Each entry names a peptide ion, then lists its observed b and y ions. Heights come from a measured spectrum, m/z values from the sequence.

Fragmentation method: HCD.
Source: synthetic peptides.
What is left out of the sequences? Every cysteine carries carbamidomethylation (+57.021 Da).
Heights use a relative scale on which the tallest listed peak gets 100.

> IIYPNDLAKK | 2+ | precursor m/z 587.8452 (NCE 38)
147.113  19 = y1
227.175  64 = b2
275.208  18 = y2
346.245  20 = y3
390.239  1 = b3
393.229  41 = y7++
459.329  21 = y4
474.761  9 = y8++
574.356  13 = y5
688.399  25 = y6
785.452  100 = y7
948.515  50 = y8
1061.599  7 = y9

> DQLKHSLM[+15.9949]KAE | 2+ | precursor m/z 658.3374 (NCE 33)
148.060  9 = y1
219.098  9 = y2
244.093  100 = b2
347.193  26 = y3
357.177  20 = b3
416.205  3 = y7++
480.253  4 = y8++
494.228  7 = y4
536.795  8 = y9++
549.292  42 = b9++
584.811  43 = b10++
600.824  9 = y10++
607.312  6 = y5
622.331  3 = b5
694.344  12 = y6
709.363  10 = b6
822.447  12 = b7
831.403  26 = y7
959.498  13 = y8
969.482  10 = b8
1072.582  5 = y9

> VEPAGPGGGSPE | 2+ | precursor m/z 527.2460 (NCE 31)
148.060  1 = y1
229.118  15 = b2
245.113  100 = y2
326.171  2 = b3
332.145  4 = y3
454.230  4 = b5
503.210  1 = y6
600.262  8 = y7
608.304  3 = b7
657.284  7 = y8
665.325  2 = b8
722.347  2 = b9
809.379  11 = b10
825.374  10 = y10